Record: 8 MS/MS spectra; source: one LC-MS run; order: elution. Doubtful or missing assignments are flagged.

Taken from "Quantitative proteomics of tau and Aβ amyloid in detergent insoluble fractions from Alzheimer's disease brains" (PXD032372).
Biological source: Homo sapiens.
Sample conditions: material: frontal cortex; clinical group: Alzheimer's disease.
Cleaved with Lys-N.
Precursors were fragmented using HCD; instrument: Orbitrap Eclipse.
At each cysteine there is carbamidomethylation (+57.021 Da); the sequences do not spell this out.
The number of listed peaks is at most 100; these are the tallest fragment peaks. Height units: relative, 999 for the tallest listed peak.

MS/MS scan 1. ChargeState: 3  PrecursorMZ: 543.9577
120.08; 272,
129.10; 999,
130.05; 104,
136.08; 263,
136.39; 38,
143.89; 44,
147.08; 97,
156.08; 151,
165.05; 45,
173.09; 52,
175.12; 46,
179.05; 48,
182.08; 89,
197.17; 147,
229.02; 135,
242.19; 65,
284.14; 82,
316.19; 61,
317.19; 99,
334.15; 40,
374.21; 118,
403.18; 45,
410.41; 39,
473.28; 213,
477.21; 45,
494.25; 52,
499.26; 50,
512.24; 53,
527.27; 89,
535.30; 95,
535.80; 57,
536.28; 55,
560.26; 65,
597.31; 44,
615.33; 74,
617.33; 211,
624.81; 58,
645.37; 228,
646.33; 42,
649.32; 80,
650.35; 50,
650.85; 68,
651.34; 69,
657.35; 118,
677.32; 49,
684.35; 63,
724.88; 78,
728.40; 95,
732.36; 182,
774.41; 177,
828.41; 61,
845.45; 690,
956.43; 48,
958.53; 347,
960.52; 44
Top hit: KTLEGQAQETAVAQR
Confidence: 0.90
Modified residues: none
Neutral mass: 1628.851 Da
Annotated peaks: 645.37 (y_6), 473.28 (y_4), 774.41 (y_7), 374.21 (y_3), 657.35 (b_6), 728.40 (b_7), 175.12 (y_1)

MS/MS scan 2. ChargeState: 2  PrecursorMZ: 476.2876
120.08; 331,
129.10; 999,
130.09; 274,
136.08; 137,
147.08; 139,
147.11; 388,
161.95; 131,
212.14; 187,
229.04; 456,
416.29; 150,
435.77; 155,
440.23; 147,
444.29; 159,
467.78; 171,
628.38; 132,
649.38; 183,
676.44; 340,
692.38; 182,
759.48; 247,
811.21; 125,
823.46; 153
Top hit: KM[Oxidation]IFVGIK
Confidence: 0.98
Modified residues: oxidation on M2
Neutral mass: 950.561 Da
Annotated peaks: 129.10 (y_1-H2O), 147.11 (y_1), 676.44 (y_6), 120.08 (Imm-F), 130.09 (y_1-NH3), 759.48 (y_7-CH4SO), 212.14 (b_2-CH4SO), 692.38 (b_6), 467.78 (p-NH3++), 416.29 (y_4), 628.38 (b_6-CH4SO)

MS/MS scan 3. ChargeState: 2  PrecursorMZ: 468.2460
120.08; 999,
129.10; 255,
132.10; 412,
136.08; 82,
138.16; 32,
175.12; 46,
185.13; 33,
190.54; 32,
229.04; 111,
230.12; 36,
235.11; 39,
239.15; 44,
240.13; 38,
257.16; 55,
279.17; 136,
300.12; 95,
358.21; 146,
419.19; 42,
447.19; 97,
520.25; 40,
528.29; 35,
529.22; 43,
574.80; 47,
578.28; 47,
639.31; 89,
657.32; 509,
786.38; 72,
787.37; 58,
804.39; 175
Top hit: KQTPSDFL
Confidence: 0.90
Modified residues: none
Neutral mass: 934.477 Da
Annotated peaks: 120.08 (Imm-F), 657.32 (b_6), 132.10 (y_1), 804.39 (b_7), 358.21 (b_3), 279.17 (y_2), 447.19 (internal PSDF), 300.12 (internal PSD), 639.31 (b_6-H2O), 786.38 (b_7-H2O), 257.16 (b_2), 578.28 (y_5), 239.15 (b_2-H2O), 240.13 (b_2-NH3), 230.12 (internal QT)

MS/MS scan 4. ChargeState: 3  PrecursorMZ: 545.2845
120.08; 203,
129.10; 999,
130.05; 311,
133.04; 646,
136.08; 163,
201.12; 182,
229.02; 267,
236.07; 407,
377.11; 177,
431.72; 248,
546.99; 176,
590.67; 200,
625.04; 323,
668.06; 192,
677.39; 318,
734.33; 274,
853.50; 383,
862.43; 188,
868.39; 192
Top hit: unassigned
Neutral mass: 1632.832 Da

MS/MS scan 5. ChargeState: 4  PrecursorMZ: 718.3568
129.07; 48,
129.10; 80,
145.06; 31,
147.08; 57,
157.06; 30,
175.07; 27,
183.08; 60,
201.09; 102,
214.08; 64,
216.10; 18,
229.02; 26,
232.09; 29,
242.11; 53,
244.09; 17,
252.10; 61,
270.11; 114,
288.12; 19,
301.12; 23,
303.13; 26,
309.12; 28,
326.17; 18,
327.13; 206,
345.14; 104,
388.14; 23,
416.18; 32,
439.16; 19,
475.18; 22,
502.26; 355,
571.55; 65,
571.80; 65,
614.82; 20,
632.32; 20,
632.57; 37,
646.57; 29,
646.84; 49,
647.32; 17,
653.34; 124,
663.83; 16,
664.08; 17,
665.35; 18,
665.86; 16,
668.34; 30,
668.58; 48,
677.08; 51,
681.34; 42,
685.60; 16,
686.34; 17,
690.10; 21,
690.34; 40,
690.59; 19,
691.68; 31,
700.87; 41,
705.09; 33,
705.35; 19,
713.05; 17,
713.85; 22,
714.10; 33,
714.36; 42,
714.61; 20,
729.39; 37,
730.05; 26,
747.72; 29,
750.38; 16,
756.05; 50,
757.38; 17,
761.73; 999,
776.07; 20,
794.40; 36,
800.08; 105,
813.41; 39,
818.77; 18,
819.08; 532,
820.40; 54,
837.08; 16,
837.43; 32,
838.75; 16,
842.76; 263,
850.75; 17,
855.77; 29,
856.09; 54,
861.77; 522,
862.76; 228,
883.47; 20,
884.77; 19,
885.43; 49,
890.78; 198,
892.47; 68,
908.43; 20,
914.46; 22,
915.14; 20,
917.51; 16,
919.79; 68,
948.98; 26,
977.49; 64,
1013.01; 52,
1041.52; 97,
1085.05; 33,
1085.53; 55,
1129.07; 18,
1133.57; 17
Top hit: [Acetyl]-ASSGAGDPLDSKRGEAPFAQRIDPTRE
Confidence: 0.98
Modified residues: acetylation on the N-terminus
Neutral mass: 2869.398 Da
Annotated peaks: 761.73 (y_20+++), 819.08 (y_22+++), 861.77 (y_24+++), 502.26 (y_4), 842.76 (y_23+++), 327.13 (b_4-H2O), 890.78 (y_25+++), 653.34 (y_17+++), 270.11 (b_3-H2O), 800.08 (y_21+++), 345.14 (b_4), 201.09 (b_2), 919.79 (y_26+++), 214.08 (internal SSG-H2O), 183.08 (b_2-H2O), 147.08 (internal SS-CO), 668.58 (y_25++++ isotope), 129.07 (internal GA), 700.87 (y_12++), 690.34 (y_26++++ isotope), 729.39 (y_19+++), 714.10 (p-NH3++++), 1085.05 (y_19-NH3++), 416.18 (b_5), 145.06 (internal SG), 691.68 (y_18+++), 157.06 (internal SS-H2O), 668.34 (y_25++++), 232.09 (internal SSG), 646.57 (y_24++++), 175.07 (internal SS), 303.13 (internal SSGA), 301.12 (internal GAGD), 713.85 (p-H2O++++), 690.10 (y_26++++), 288.12 (b_3), 690.59 (y_26++++ 2nd isotope), 665.35 (y_11++), 216.10 (internal SGA), 326.17 (internal DPL), 1133.57 (y_20-NH3++), 244.09 (internal AGD)

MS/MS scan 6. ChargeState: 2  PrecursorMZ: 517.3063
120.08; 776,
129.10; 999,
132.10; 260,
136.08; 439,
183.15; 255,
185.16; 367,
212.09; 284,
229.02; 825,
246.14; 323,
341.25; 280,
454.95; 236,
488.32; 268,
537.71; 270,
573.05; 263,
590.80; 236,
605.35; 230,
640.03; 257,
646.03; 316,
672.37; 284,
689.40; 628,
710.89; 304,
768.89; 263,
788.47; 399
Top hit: KLVFSNVNL
Confidence: 0.98
Modified residues: none
Neutral mass: 1032.598 Da
Annotated peaks: 120.08 (Imm-F), 689.40 (b_6), 788.47 (b_7), 246.14 (y_2), 672.37 (b_6-NH3), 341.25 (b_3), 488.32 (b_4), 132.10 (y_1)

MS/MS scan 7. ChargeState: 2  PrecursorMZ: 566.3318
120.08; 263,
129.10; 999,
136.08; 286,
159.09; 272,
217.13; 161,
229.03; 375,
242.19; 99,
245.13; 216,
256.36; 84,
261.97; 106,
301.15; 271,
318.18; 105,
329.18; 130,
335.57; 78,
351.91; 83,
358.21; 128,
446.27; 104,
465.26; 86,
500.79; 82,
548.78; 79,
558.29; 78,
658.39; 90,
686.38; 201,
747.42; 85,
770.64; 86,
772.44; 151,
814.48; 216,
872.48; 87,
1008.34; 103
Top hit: KAEPFIKWL
Confidence: 0.95
Modified residues: none
Neutral mass: 1130.649 Da
Annotated peaks: 159.09 (Imm-W), 120.08 (Imm-F), 814.48 (b_7), 686.38 (b_6), 329.18 (b_3), 358.21 (internal PFI), 318.18 (y_2), 446.27 (y_3), 658.39 (a_6), 500.79 (b_8++)

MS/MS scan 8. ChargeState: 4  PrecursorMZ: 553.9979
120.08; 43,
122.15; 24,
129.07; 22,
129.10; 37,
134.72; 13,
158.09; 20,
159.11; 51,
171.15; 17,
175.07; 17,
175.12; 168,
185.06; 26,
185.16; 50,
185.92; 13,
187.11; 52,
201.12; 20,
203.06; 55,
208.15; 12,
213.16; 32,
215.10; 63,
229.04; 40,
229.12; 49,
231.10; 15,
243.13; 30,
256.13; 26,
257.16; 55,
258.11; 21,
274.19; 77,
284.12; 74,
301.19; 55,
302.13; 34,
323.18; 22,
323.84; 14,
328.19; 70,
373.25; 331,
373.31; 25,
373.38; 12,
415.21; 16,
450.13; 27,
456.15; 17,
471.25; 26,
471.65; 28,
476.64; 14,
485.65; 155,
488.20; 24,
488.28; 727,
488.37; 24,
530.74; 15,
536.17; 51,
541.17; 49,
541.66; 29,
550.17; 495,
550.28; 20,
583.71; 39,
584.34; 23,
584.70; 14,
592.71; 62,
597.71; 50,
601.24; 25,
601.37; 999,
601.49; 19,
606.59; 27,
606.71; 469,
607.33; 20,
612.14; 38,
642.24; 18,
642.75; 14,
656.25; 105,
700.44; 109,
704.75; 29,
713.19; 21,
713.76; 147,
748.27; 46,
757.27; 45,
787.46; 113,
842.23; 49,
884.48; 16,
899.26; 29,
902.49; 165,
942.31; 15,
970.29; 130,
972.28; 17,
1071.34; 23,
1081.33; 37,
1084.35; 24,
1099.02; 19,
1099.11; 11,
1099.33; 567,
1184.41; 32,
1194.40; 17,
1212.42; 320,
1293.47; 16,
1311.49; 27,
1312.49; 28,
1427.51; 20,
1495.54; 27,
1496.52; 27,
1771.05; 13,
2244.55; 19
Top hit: none found
Neutral mass: 2211.962 Da